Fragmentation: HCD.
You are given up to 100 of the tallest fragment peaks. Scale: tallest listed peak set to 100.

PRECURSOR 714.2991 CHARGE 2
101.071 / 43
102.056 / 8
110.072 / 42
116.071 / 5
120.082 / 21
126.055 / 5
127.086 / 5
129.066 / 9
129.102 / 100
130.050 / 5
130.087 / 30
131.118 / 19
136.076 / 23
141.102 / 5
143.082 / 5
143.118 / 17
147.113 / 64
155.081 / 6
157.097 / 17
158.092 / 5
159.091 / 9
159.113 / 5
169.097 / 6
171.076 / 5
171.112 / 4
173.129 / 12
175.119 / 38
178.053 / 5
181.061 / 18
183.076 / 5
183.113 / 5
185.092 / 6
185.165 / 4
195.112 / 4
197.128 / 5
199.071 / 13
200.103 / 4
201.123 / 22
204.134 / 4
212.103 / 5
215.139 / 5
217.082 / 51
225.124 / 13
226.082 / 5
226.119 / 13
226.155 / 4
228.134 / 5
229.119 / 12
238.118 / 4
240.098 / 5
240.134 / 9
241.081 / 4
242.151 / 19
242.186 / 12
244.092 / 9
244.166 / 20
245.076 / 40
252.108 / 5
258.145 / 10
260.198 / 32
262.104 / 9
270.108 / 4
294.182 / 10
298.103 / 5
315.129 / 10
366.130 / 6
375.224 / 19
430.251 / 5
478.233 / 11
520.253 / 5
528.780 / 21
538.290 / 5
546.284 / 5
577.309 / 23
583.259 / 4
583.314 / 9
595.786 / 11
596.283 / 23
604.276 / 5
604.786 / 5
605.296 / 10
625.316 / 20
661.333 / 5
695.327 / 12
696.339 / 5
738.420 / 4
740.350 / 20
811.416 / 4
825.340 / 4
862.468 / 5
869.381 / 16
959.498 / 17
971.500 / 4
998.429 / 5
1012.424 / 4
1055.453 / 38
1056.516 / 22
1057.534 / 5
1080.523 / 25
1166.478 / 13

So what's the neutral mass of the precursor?
Neutral mass: 1426.584 Da; formula: (m/z − 1.00728) × 2.

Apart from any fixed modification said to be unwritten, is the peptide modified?
Modifications to report: none.

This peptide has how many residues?
It has 12 residues.

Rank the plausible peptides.
DEQGEEDSYDLK
How sure: 90%
Other candidates: none in contention

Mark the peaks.
101.071 immonium Q
102.056 immonium E
129.102 y1-H2O
130.087 y1-NH3
136.076 immonium Y
147.113 y1
217.082 a2
242.186 y2-H2O
245.076 b2
260.198 y2
315.129 int. EQG
366.130 int. DSY
375.224 y3
538.290 y4
583.259 y10-H2O(2+)
625.316 y5
740.350 y6
869.381 y7
998.429 y8
1055.453 y9
1166.478 y10-NH3

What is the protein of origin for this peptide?
Protein diaphanous homolog 1 (DIAPH1, O60610), residues 366 to 377.

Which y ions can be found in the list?
y1, y2, y3, y4, y5, y6, y7, y8 and y9.